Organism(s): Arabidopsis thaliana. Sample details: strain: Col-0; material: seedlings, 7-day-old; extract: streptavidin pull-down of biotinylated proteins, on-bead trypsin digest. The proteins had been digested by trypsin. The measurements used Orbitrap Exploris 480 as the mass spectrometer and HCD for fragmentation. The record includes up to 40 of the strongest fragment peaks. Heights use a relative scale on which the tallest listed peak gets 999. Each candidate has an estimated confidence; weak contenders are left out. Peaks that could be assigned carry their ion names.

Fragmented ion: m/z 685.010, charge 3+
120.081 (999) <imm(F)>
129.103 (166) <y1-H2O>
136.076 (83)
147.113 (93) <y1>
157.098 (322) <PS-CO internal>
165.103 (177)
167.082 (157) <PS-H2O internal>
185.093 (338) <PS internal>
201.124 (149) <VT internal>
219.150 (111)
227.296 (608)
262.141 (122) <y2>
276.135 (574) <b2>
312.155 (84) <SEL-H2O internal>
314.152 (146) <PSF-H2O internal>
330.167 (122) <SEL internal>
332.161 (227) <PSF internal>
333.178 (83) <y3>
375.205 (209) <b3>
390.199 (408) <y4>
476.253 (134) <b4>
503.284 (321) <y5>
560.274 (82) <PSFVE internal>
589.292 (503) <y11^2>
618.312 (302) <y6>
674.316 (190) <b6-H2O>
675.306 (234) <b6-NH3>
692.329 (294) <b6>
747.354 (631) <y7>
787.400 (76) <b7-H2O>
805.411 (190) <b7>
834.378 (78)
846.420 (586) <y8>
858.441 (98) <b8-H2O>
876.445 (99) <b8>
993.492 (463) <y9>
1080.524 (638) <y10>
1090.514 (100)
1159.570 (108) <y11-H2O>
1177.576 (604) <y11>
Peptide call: FQVTSELAPSFVEDIGADK
Conf.: 0.99
Alternative assignments: none
Modifications: none
Cleavages seen: 16 of 18
Observed mass: 2052.008 Da
Residues the ladder does not order: F1-Q2, S5-E6